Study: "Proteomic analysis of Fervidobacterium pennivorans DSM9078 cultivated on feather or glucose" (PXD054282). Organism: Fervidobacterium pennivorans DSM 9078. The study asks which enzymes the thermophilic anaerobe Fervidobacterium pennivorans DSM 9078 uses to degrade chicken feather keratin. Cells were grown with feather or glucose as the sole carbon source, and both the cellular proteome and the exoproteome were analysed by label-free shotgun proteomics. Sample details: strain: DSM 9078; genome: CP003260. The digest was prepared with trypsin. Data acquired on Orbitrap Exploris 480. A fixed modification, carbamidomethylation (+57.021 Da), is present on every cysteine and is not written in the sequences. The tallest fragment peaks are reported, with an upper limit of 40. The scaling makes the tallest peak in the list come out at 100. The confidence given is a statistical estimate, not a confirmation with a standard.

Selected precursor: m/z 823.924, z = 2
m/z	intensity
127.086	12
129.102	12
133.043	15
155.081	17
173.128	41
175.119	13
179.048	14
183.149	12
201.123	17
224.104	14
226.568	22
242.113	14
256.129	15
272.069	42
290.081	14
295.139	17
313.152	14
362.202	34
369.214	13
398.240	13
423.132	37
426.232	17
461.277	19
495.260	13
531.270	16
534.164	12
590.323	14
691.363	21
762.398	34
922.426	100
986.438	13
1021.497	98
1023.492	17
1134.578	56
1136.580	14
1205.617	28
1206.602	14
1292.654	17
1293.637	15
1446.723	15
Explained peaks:
int(GP-CO)	127.086
y1-H2O	129.102
C(cam) immonium	133.043
int(GP)	155.081
a2	173.128
b2	201.123
int(GPS-H2O)	224.104
int(GPS)	242.113
int(PSA)	256.129
int(GPSA)	313.152
y3	362.202
int(PSAL)	369.214
y4	461.277
b6-H2O	495.260
y6	691.363
y7	762.398
y8	922.426
y9	1021.497
y10	1134.578
y11	1205.617
y12	1292.654
y14	1446.723
Leading candidate: SLGPSALVCATEVNTK
Confidence: 99%
PTMs: only the fixed ones; Theoretical neutral mass: 1645.8345 Da; Matched intensity: 66%; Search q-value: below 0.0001; Protein match: Probable glycine dehydrogenase (decarboxylating) subunit 1 (gcvPA, H9UCE7); Location: 417-432; Species: Fervidobacterium pennivorans; Observed mass: 1645.833 Da; Order not fixed by the main ion series: S1-L2, G3-P4, T11-E12, N14-K16